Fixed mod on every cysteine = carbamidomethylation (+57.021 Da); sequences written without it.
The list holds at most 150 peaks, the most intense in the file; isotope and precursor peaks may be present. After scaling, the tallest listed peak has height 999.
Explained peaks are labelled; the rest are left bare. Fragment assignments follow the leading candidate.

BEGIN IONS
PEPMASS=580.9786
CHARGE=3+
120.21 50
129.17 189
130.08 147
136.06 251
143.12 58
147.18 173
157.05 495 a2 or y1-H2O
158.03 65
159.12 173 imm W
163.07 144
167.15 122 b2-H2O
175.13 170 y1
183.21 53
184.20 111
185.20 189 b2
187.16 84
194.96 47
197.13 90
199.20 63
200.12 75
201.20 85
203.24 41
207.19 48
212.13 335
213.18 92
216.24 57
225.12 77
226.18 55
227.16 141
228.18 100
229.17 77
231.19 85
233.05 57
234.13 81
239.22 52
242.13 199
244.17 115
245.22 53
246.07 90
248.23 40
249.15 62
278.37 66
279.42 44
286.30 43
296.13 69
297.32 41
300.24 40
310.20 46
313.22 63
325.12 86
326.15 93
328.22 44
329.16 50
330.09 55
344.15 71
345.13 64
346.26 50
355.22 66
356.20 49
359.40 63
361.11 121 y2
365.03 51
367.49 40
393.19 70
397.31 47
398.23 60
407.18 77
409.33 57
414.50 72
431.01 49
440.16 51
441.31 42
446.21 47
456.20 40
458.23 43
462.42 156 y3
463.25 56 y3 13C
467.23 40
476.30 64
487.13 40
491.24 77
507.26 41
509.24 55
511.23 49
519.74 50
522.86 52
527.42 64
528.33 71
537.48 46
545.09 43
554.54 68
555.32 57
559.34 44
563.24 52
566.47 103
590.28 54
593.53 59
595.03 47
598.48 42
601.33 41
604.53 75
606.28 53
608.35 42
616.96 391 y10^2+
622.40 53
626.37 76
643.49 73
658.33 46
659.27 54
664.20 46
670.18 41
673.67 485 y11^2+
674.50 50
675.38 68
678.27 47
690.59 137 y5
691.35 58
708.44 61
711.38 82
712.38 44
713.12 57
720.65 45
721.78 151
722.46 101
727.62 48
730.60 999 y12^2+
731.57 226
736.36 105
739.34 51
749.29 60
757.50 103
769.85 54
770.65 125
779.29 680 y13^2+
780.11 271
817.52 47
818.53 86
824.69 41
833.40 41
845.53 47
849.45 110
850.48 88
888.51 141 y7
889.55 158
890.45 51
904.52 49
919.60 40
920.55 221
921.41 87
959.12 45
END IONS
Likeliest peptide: AIPNLTSRPTPMTWR, 99%
Elemental formula: C77H125N23O21S
Backbone bonds with an ion: 9 of 14
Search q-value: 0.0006
From protein: Neuron navigator 3 (Nav3, A0A8I6ANV3)
Species: Rattus norvegicus
Observed mass: 1739.914 Da

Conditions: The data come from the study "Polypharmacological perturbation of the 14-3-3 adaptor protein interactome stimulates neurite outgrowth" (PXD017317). Sample source (organism): Rattus norvegicus. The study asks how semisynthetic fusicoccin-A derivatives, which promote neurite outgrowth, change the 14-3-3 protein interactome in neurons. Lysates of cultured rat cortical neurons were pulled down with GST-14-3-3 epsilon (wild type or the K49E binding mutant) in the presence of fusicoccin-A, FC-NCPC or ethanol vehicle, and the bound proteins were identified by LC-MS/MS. Recorded for this sample: material: cortical neuron lysate; time: 7 days in vitro; extract: GST-14-3-3 epsilon pull-down. The sample was digested using trypsin. Data acquired on Orbitrap Fusion. Low-resolution MS/MS; allow 0.5 m/z on fragment masses.